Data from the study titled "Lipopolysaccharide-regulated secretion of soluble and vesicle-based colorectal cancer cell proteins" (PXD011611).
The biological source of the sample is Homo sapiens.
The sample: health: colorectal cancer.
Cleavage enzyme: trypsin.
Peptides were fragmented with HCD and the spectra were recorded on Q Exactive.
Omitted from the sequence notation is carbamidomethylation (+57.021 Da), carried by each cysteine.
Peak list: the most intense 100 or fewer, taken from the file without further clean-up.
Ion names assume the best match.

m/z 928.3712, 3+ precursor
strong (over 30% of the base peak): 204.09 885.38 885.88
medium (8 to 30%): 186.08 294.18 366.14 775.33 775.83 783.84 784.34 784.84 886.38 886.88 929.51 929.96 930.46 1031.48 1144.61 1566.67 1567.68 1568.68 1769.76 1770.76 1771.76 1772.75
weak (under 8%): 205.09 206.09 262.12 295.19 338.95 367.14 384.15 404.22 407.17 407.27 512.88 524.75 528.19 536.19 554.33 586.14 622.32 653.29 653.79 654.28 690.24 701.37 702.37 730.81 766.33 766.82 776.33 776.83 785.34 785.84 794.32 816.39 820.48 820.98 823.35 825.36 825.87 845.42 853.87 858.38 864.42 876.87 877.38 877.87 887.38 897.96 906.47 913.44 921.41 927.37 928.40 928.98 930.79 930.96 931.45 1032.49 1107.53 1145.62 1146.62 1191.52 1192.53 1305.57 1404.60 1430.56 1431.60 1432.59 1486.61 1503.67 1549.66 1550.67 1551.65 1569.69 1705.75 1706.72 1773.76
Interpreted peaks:
- 294.18: y2
- 407.27: y3
- 554.33: y4
- 701.37: y5
- 816.39: y6
- 1031.48: y8
- 1191.52: y9
- 1305.57: y10
- 653.29: y10(2+)
- 262.12: b2
- 536.19: b4
- 186.08: HexNAc-H2O oxonium
- 204.09: HexNAc oxonium
- 366.14: HexHexNAc oxonium
- 528.19: Hex2HexNAc oxonium
- 766.33: Y4(3+)
- 783.84: Y0(2+)
- 885.38: Y1(2+)
- 1566.67: Y0
- 1769.76: Y1
- 205.09: HexNAc oxonium 13C
- 206.09: HexNAc oxonium 13C2
- 295.19: y2 13C
- 367.14: HexHexNAc oxonium 13C
- 653.79: y10(2+) 13C
- 702.37: y5 13C
- 784.34: Y0(2+) 13C
- 784.84: Y0(2+) 13C2
- 785.34: Y0(2+) 13C3
- 885.88: Y1(2+) 13C
- 886.38: Y1(2+) 13C2
- 886.88: Y1(2+) 13C3
- 1032.49: y8 13C
- 1192.53: y9 13C
- 1567.68: Y0 13C
- 1568.68: Y0 13C2
- 1569.69: Y0 13C3
- 1770.76: Y1 13C
- 1771.76: Y1 13C2
- 1772.75: Y1 13C3
Matches:
- FNNCTNDM(ox)FLFK and an N-glycan of composition HexNAc2Hex5 (+1216.423 Da), position not fixed by the fragments [good]
Observed mass: 2782.092 Da